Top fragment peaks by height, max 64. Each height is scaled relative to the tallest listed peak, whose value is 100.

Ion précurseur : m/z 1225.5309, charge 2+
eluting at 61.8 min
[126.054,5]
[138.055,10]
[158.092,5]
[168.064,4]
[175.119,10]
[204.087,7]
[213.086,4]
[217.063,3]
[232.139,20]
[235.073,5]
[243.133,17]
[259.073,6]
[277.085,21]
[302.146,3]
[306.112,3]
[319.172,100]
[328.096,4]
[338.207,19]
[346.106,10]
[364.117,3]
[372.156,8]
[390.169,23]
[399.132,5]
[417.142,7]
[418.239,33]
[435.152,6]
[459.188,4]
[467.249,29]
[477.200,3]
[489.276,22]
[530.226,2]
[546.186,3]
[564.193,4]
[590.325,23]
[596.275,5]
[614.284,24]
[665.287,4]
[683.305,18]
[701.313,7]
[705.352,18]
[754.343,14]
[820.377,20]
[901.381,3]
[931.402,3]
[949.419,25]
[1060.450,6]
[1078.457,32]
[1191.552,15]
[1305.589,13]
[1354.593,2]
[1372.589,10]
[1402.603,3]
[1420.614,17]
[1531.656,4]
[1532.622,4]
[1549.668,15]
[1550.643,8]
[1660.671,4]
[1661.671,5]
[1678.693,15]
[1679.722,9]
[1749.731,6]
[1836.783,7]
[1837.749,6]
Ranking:
- [Gln->pyro-Glu]-QILEM[Oxidation]SAEEDNLEEDDTAVSGR (99%)
Mods: cyclisation to pyroglutamate on the N-terminus and oxidation on M5; Molecular formula: C98H156N26O45S; Share of listed intensity explained: 89%; Backbone bonds with an ion: 19 of 21; Precursor neutral mass: 2449.047 Da
Peaks accounted for: 158.092 = y1-NH3, 175.119 = y1, 217.063 = internal M[Oxidation]S-H2O, 232.139 = y2, 235.073 = internal M[Oxidation]S, 243.133 = internal LE, 259.073 = internal EM[Oxidation]-H2O, 277.085 = internal EM[Oxidation], 302.146 = y3-NH3, 306.112 = internal M[Oxidation]SA, 319.172 = y3, 338.207 = b3, 346.106 = internal EM[Oxidation]S-H2O, 364.117 = internal EM[Oxidation]S, 372.156 = internal LEM[Oxidation]-H2O, 390.169 = internal LEM[Oxidation], 418.239 = y4, 435.152 = internal EM[Oxidation]SA, 467.249 = b4, 477.200 = internal LEM[Oxidation]S, 489.276 = y5, 590.325 = y6, 596.275 = y11++, 614.284 = b5, 683.305 = b6-H2O, 701.313 = b6, 705.352 = y7, 754.343 = b7-H2O, 820.377 = y8, 931.402 = y9-H2O, 949.419 = y9, 1060.450 = y10-H2O, 1078.457 = y10, 1191.552 = y11, 1305.589 = y12, 1372.589 = b12, 1402.603 = y13-H2O, 1420.614 = y13, 1531.656 = y14-H2O, 1532.622 = y14-NH3, 1549.668 = y14, 1661.671 = y15-NH3, 1678.693 = y15, 1679.722 = y15 13C, 1749.731 = y16, 1836.783 = y17

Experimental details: Species in the dataset: Mus musculus and Rattus norvegicus. Sample conditions: material: brain plasma membrane-enriched fraction; genotype: TRPC1 knockout; treatment: affinity purification with anti-TRPC1 antibodies (1A+1B); extract: solubilised in ComplexioLyte CL-91. Digestion protease: trypsin.